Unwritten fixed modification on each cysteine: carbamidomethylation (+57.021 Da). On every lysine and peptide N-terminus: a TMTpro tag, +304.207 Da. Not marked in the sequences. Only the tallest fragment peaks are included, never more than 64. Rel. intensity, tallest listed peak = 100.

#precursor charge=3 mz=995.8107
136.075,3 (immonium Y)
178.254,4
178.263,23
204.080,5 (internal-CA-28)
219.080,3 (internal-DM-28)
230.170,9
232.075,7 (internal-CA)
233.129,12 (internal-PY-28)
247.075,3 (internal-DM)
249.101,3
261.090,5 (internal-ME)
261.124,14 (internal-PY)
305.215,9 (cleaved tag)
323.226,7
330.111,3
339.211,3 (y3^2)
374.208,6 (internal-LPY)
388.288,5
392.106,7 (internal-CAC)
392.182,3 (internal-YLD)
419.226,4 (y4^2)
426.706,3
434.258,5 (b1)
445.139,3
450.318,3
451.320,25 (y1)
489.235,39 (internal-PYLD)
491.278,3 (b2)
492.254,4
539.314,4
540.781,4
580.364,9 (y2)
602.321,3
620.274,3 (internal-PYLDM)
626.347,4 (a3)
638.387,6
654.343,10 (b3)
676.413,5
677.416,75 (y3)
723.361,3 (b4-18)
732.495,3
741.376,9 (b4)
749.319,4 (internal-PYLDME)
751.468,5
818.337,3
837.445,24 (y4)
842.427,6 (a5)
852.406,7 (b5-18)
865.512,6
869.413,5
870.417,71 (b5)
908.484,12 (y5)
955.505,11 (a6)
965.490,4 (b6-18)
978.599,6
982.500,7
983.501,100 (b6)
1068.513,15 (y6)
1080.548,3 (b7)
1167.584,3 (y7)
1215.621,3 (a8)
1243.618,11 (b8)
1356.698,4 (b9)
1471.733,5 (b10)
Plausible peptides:
  EGYSELPYLDMESVCACPEK, probability 99%
Modifications: only the fixed ones
Chemical formula: C117[13C]14H203N25[15N]4O43S3
Precursor mass error: -0.0 ppm
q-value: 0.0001
Source protein: Serine--tRNA ligase, mitochondrial (Sars2, Q9JJL8)
Protein positions: 50-69
Protein's organism: Mus musculus
Measured neutral mass: 2984.410 Da
Order not fixed by the main ion series: M11-S13

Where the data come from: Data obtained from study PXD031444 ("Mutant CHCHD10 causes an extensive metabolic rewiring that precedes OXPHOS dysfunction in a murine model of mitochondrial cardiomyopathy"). organism=Mus musculus. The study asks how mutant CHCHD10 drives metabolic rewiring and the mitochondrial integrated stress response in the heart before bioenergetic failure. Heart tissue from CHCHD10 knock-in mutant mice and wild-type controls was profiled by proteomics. Sample conditions: material: heart. Proteins were digested with trypsin. Tandem mass spectra were obtained on Orbitrap Fusion Lumos by means of HCD fragmentation.